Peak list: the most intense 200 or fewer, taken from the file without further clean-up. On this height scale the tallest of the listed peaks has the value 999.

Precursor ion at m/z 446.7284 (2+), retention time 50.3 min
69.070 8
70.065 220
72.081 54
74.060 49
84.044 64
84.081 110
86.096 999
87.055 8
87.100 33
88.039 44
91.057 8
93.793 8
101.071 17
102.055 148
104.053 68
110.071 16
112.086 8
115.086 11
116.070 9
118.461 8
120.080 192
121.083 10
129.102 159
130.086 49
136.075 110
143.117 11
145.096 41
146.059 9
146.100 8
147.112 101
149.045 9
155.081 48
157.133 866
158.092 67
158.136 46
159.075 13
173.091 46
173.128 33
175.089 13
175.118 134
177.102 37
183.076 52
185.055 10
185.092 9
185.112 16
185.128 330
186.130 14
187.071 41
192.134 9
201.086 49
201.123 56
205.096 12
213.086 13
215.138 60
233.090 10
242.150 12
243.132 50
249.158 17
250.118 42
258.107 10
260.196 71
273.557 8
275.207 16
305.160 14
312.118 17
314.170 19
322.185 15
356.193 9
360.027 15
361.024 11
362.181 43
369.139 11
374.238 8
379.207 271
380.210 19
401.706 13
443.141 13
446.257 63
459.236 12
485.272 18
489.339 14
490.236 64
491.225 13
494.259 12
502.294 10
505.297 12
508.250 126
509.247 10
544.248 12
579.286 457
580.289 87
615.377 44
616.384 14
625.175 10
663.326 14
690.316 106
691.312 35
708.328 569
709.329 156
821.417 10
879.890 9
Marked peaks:
- y1, 175.118
- y2, 322.185
- y3, 379.207
- y4, 508.250
- y5, 579.286
- y6, 708.328
- y7, 821.417
- b2, 185.128
- b3, 314.170
- y1-NH3, 158.092
- y2-NH3, 305.160
- y3-NH3, 362.181
- y4-H2O, 490.236
- y4-NH3, 491.225
- y6-H2O, 690.316
- a2, 157.133
- internal-EG-CO, 159.075
- internal-EA-CO, 173.091
- internal-GF-CO, 177.102
- internal-EA-H2O, 183.076
- internal-EG, 187.071
- internal-EA, 201.086
- internal-GF, 205.096
- internal-LE-CO, 215.138
- internal-LE, 243.132
- internal-AEG, 258.107
- Imm-E-H2O, 84.044
- Imm-L/I, 86.096
- Imm-E, 102.055
- Imm-R-NH3, 112.086
- Imm-F, 120.080
- Imm-L/I iso1, 87.100
- Imm-F iso1, 121.083
- a2 iso1, 158.136
- b2 iso1, 186.130
- y3 iso1, 380.210
- y5 iso1, 580.289
- y6 iso1, 709.329
Likeliest peptide: ALEAEGFR
Confidence: 99%
Molecular formula: C39H61N11O13
Monoisotopic mass: 891.4450 Da
Share of listed intensity explained: 73%
Bond coverage: 7 of 7
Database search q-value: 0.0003
Protein match: cysteine desulfurase (MEDL_41806, A0A8S3T4Y5)
Position in protein: 167-174
Order not fixed by the main ion series: none

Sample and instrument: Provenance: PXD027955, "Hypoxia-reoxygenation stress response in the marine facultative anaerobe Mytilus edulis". The sample was obtained from Mytilus edulis. Experimental condition: material: digestive gland mitochondria; extract: phosphoprotein enrichment; treatment: normoxic control. Enzyme: trypsin. Recorded on Q Exactive.